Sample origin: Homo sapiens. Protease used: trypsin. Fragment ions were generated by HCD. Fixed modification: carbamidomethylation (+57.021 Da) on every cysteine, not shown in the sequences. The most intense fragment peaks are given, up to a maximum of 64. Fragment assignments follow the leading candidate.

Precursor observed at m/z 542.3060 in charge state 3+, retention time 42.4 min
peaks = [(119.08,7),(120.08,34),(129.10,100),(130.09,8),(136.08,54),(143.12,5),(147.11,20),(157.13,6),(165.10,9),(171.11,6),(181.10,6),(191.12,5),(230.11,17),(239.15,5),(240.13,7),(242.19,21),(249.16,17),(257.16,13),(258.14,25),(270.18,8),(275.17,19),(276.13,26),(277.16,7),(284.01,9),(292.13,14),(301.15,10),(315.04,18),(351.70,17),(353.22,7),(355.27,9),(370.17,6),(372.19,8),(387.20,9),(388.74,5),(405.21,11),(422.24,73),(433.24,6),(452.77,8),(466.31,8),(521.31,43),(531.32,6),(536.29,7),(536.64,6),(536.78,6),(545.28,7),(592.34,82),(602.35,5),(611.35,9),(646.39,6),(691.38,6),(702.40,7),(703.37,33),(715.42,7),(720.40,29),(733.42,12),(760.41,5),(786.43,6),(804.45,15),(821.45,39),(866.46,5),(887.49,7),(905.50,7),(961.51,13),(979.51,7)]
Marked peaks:
y1+	147.11
y2+	275.17
y3+	422.24
y4+	521.31
y5+	592.34
y6+	720.40
y7+	821.45
y9+	979.51
b2+	242.19
b3+	355.27
b5+	646.39
b6+	733.42
b7+	804.45
b8+	905.50
b11++	602.35
y1-H2O+	129.10
y1-NH3+	130.09
y2-H2O+	257.16
y2-NH3+	258.14
y3-NH3+	405.21
y6-NH3+	703.37
y9-H2O+	961.51
y10-H2O++	545.28
b6-H2O+	715.42
b8-H2O+	887.49
internal AV-CO	143.12
internal AV	171.11
internal TQ	230.11
internal FQ	276.13
internal YQ	292.13
internal ATQ	301.15
internal ATQA	372.19
imm F	120.08
imm Y	136.08
Candidates, best first:
1. LKLYQSATQAVFQK (prob. 0.99)
Monoisotopic mass: 1623.8984 Da; Error: -1.4 ppm; Cleavages seen: 11 of 13; Source protein: Geranylgeranyl transferase type-2 subunit alpha (RABGGTA, Q92696); Residues: 25-38; Measured neutral mass: 1623.896 Da; Residues whose order the peaks leave open: L1-K2, Y4-Q5